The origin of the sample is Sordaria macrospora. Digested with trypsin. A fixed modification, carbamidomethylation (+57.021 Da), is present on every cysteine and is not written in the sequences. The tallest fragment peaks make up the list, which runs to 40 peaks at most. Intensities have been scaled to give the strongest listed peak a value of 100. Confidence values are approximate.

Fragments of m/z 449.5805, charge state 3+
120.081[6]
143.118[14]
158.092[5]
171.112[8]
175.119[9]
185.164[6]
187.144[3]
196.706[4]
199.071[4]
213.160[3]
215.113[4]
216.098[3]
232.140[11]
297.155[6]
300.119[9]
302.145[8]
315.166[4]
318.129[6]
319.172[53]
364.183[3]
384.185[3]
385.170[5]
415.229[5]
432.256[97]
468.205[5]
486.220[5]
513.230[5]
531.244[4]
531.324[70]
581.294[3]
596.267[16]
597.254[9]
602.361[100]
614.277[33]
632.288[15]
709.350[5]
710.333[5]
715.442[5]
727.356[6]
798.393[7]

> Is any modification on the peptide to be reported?
No modifications to list.

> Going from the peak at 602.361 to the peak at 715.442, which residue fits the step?
A difference of 113.081 is observed; it matches leucine or isoleucine (L/I), residue mass 113.084.

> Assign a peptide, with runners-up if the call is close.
{"QSVSETIAVLSGR": 0.99}

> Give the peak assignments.
ion	m/z
y1	175.12
y2	232.14
y3	319.17
y4	432.26
y5	531.32
y6	602.36
y7	715.44
b2	216.10
b3	315.17
b5	531.24
b6	632.29
y1-NH3	158.09
y2-NH3	215.11
y3-NH3	302.15
y4-NH3	415.23
b2-NH3	199.07
b3-H2O	297.16
b4-H2O	384.19
b4-NH3	385.17
b5-H2O	513.23
b6-H2O	614.28
b7-H2O	727.36
b8-H2O	798.39
internal AV-CO	143.12
internal AV	171.11
internal VL-CO	185.16
internal VL	213.16
internal SET-H2O	300.12
internal SET	318.13

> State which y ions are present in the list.
y1, y2, y3, y4, y5, y6 and y7.

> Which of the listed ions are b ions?
b2, b3, b5 and b6.

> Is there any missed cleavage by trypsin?
Count: 0.

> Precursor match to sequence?
Computed m/z 449.5807, giving -0.4 ppm error.